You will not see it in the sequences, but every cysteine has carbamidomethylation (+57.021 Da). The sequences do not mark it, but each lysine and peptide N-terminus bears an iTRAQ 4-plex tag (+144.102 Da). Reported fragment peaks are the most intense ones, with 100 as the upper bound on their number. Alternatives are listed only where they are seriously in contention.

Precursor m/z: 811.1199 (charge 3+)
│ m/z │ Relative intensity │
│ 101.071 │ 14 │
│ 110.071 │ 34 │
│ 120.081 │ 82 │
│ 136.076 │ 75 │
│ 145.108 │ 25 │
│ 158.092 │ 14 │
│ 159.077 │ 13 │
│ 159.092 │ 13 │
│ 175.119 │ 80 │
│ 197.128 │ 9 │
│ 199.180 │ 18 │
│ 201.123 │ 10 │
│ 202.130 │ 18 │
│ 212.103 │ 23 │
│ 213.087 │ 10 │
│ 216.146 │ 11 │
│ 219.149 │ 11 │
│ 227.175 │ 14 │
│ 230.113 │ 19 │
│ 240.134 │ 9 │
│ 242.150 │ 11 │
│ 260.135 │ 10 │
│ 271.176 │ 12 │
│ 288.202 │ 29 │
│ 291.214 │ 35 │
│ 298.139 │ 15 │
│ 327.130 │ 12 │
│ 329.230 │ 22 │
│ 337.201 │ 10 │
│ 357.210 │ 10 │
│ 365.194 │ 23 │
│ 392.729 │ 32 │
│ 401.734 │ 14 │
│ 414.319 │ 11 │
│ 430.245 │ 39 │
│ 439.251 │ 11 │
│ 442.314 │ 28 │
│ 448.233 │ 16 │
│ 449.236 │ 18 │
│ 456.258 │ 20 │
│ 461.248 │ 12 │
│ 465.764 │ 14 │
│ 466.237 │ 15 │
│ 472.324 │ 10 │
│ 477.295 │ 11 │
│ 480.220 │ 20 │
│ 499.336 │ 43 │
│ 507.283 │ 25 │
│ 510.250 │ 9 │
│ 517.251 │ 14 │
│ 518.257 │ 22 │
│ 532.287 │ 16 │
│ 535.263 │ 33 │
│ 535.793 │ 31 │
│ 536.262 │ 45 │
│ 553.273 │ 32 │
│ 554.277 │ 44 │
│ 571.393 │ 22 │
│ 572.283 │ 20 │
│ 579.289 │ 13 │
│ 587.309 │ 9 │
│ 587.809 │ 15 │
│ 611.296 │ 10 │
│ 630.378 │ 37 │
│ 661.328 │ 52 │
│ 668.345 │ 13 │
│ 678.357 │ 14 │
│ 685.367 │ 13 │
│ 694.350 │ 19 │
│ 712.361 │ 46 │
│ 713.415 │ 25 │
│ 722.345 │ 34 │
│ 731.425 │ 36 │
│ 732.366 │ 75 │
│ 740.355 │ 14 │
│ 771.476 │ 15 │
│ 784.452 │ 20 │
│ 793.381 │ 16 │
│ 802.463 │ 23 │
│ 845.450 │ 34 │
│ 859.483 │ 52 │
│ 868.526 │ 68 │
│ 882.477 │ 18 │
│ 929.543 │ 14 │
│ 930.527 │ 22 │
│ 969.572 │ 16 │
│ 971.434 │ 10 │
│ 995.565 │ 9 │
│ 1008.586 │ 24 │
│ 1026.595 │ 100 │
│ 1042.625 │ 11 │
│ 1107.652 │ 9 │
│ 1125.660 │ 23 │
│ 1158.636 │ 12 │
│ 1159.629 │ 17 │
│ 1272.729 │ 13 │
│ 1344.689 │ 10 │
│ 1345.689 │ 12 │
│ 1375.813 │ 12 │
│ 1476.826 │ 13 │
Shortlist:
1. ALIGMTAGATGAFVGTPAEVALIR, 99%
Calculated monoisotopic mass: 2430.3427 Da | Share of listed intensity explained: 41% | Bonds covered: 19 of 23 | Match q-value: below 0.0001 | Protein's organism: Mus musculus | Precursor neutral mass: 2430.338 Da | Order not shown by the fragments: T10-A12, A18-E19, A21-L22
Interpreted peaks:
175.119: y1
288.202: y2
472.324: y4
571.393: y5
771.476: y7
868.526: y8
969.572: y9
1026.595: y10
1125.660: y11
1272.729: y12
216.146: b1
329.230: b2
442.314: b3
499.336: b4
630.378: b5
731.425: b6
802.463: b7
859.483: b8
930.527: b9
1159.629: b12
158.092: y1-NH3
271.176: y2-NH3
1008.586: y10-H2O
1107.652: y11-H2O
713.415: b6-H2O
784.452: b7-H2O
414.319: a3
212.103: int TAG-H2O
230.113: int TAG
298.139: int PAE
120.081: immonium F
145.108: whole tag

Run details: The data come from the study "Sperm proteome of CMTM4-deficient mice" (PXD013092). The specimen is from Mus musculus. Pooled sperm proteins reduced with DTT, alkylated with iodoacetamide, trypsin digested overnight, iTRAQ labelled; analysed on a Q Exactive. For digestion, trypsin was used. The measurements were made on Q Exactive.